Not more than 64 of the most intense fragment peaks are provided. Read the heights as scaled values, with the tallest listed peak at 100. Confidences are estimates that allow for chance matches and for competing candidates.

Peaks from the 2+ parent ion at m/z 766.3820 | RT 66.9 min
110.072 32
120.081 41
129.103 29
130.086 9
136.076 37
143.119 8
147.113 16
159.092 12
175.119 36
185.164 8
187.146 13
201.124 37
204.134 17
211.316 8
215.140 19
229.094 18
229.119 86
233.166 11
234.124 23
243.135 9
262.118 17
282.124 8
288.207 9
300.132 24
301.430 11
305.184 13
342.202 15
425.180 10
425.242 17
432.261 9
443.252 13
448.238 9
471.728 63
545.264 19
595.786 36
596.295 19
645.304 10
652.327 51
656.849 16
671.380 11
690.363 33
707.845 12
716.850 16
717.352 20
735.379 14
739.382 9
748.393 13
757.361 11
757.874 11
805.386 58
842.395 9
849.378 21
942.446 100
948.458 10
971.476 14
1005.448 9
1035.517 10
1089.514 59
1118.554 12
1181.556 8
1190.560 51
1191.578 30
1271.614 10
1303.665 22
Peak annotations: imm H 110.072, imm F 120.081, y1 175.119, internal-IT-CO 187.146, a2 201.124, internal-IT 215.140, b2 229.119, internal-EI 243.135, y2 288.207, b3 342.202, b4-H2O 425.242, b4 443.252, y3 448.238, y7++ 471.728, y8++ 545.264, y9++ 595.786, y10++ 652.327, y5 690.363, y11-H2O++ 707.845, y11++ 716.850, y11++ M+1 717.352, p-NH3++ 757.874, y6 805.386, b7 842.395, y7 942.446, y8 1089.514, y9 1190.560, y10 1303.665
Peptide candidates: {"VEITFHDEIC[Carbamidomethyl]LR": "99%"}
PTMs: carbamidomethylation on C10
Mass error: -0.4 ppm
Cleavages seen: 10 of 11
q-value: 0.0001
Protein match: Sucrase-isomaltase, intestinal (si, A0AC58HWA7)
Precursor neutral mass: 1530.749 Da
Order taken from the database: E8-I9

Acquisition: Organism: Danio rerio. Recorded for this sample: material: gastrointestinal tract. Peptides were produced with trypsin as the protease. Mass spectrometer Q Exactive HF, fragmentation HCD.